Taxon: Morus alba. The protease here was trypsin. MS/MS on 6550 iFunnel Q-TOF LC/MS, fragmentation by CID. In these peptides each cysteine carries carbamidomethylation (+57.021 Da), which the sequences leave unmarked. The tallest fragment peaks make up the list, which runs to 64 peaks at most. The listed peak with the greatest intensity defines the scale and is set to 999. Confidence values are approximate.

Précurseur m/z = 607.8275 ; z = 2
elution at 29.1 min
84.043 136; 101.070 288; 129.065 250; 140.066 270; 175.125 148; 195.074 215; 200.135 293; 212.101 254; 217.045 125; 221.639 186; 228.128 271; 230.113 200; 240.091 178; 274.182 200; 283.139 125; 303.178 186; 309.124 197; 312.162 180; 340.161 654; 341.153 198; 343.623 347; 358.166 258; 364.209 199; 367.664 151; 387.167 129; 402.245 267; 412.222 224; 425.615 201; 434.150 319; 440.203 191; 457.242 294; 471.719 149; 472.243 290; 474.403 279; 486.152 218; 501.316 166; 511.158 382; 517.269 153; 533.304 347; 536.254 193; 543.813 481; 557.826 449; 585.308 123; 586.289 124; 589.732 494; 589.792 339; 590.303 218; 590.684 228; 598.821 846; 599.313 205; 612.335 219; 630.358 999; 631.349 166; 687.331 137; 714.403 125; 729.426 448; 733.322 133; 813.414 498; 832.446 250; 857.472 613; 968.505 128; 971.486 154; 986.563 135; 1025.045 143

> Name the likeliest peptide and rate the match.
1) GATQQVEVQVR (99%)

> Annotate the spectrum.
imm. E-H2O 84.043, a2 101.070, b2 129.065, b3-H2O 212.101, b3 230.113, b4-H2O 340.161, b4 358.166, y3 402.245, internal TQQV 457.242, y4 501.316, b6 585.308, precursor-H2O++ 598.821, precursor-NH3++ 599.313, y5-H2O 612.335, y5 630.358, y6 729.426, b8 813.414, y7 857.472, y8-NH3 968.505

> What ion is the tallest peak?
The signal at m/z 630.358 is annotated y5: the last 5 residues (EVQVR), charge 1+.

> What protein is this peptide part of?
aspartate--tRNA ligase (L484_014913, W9R9R3, Morus notabilis), residues 165 to 175.

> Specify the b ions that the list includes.
b2, b3, b4, b6 and b8.